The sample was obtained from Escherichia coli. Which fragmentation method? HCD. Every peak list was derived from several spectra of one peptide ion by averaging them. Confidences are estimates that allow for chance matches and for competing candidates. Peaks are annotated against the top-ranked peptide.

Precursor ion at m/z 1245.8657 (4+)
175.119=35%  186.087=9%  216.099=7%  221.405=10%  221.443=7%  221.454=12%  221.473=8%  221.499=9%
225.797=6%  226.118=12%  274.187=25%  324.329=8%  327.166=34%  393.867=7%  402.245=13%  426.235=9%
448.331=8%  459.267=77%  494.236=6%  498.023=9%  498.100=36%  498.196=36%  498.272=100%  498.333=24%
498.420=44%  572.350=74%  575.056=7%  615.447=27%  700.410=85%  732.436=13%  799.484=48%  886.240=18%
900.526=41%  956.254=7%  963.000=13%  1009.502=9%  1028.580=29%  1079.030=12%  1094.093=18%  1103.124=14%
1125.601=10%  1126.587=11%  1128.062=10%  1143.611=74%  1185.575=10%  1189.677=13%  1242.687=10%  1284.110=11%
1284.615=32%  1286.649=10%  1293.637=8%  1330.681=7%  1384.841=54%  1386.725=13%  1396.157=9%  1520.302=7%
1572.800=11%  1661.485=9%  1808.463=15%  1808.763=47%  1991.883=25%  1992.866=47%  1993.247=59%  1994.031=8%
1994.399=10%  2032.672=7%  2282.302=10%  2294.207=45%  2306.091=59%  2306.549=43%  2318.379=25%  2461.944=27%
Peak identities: y1 (175.119), y2 (274.187), y3 (402.245), y4 (459.267), y5 (572.350), y6 (700.410), y7 (799.484), y8 (900.526), y9 (1028.580), y10 (1143.611), y11 (1242.687), y13 (1386.725), y15 (1572.800), y10-H2O (1125.601), GGT internal (216.099), y10-H2O 13C (1126.587)
Putative IDs:
1. SALS(ph)LSSTAALAAATTVNGGTVHFKGEVVN(deam)AAC(cam)AVDAGSVDQTVQLGQVR	25%
2. S(ph)ALSLSSTAALAAATTVNGGTVHFKGEVVN(deam)AAC(cam)AVDAGSVDQTVQLGQVR	15%
3. SALSLS(ph)STAALAAATTVNGGTVHFKGEVVN(deam)AAC(cam)AVDAGSVDQTVQLGQVR	15%
4. SALSLSS(ph)TAALAAATTVNGGTVHFKGEVVN(deam)AAC(cam)AVDAGSVDQTVQLGQVR	10%